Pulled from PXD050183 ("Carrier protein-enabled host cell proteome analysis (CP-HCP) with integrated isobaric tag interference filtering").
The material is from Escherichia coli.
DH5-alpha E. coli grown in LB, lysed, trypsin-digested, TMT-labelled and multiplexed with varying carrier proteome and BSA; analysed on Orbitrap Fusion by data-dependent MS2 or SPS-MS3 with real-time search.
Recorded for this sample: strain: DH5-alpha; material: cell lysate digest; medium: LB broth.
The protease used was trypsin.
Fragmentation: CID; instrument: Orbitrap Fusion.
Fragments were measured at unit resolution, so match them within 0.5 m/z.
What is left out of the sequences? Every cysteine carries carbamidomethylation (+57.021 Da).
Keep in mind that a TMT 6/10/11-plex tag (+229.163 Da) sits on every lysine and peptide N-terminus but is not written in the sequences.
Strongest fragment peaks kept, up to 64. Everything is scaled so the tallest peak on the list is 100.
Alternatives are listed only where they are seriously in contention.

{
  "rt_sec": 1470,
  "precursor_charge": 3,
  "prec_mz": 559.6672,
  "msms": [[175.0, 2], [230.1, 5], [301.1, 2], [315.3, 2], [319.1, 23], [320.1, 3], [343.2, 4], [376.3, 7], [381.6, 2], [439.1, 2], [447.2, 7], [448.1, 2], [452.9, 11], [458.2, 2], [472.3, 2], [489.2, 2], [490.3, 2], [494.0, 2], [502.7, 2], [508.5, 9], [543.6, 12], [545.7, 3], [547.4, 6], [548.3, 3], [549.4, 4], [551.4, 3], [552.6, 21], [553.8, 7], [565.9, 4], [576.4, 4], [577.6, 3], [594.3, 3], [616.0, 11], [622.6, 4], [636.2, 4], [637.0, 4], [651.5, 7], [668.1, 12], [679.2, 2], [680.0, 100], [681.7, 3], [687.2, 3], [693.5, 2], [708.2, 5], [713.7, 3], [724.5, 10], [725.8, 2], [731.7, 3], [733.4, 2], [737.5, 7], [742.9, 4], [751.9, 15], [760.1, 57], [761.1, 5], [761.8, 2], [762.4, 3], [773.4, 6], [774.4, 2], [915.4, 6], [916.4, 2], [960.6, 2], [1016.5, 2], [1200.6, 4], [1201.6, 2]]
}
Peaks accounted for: 319.1 = y3, 773.4 = y7, 594.3 = y9(2+), 668.1 = y10(2+), 343.2 = b1, 490.3 = b2, 452.9 = b4(2+), 622.6 = b7(2+), 680.0 = b8(2+), 751.9 = b10(2+), 774.4 = y7 13C
Peptide call: LFGKPEIDGSR
Confidence: 99%
Mods: only the fixed ones; Molecular formula: C70[13C]8H127N17[15N]2O21; Calculated mass: 1675.9663 Da; Precursor mass error: +8.0 ppm; Matched intensity: 39%; Bonds covered: 6 of 10; Source protein: Formate-dependent phosphoribosylglycinamide formyltransferase (purT, Q8XCJ9); Location: 352-362; Organism: Escherichia coli